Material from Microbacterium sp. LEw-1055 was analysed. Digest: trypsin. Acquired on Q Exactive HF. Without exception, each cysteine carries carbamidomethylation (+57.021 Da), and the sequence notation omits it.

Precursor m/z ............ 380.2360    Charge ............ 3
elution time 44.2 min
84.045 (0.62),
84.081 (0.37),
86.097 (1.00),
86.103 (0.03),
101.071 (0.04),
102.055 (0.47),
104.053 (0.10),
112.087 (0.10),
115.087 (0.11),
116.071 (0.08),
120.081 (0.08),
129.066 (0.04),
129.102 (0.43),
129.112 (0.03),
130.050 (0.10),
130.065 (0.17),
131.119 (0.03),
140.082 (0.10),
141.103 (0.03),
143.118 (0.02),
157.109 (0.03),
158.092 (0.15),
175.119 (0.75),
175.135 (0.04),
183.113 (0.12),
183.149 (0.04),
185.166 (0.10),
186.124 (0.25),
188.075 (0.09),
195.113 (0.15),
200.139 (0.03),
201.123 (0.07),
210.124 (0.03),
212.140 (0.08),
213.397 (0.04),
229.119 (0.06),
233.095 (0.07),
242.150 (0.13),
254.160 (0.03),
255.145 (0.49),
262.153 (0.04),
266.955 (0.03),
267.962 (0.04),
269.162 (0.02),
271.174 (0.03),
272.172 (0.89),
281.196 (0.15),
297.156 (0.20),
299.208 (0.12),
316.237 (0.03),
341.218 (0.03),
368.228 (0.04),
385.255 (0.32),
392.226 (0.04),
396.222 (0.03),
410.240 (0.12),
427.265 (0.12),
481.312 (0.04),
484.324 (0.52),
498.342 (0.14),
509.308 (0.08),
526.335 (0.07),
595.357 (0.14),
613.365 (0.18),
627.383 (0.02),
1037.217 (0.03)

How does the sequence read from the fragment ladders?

The precursor m/z of 380.2360 at charge 3+ translates to a neutral mass of 1137.686 Da.

y-ion ladder, read starting at the C-terminus, from H2O plus a proton (19.018):
y1 175.119: +156.101 = R
y2 272.172: +97.053 = P
y3 385.255: +113.083 = L/I
y4 484.324: +99.069 = V
y5 613.365: +129.041 = E
Last y -> MH+ (whole peptide): 525.33 = a stretch of undetermined residues

b-ion series, N-terminus onward, starting at 1.007 (a proton):
b2 186.124: +185.117 = a gap that fits G + K (order open)
b3 299.208: +113.084 = L/I
b4 427.265: +128.057 = Q
b5 526.335: +99.070 = V

From these steps alone: [185.117 Da]LQVEVLPR. L = Leu or Ile.

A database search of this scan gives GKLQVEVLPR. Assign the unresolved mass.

GK accounts for the 185.117 gap (calc. 185.116).
The whole peptide comes to 1137.687 Da, against 1137.686 measured.

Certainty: almost certain
Matched peaks: Imm-E-H2O at 84.045, Imm-K-NH3 at 84.081, Imm-L/I at 86.097, Imm-Q at 101.071, Imm-E at 102.055, Imm-R-NH3 at 112.087, Imm-R at 129.112, b3-H2O 2+ at 141.103, y1-H2O at 157.109, y1-NH3 at 158.092, y1 at 175.119, b2 at 186.124, internal-VE-CO at 201.123, internal-VE at 229.119, internal-LQ at 242.150, y2-H2O at 254.160, y2-NH3 at 255.145, y2 at 272.172, b3-H2O at 281.196, b3 at 299.208, internal-LQV at 341.218, y3-NH3 at 368.228, y3 at 385.255, b4-NH3 at 410.240, b4 at 427.265, y4 at 484.324, a5 at 498.342, b5-NH3 at 509.308, b5 at 526.335, y5-H2O at 595.357, y5 at 613.365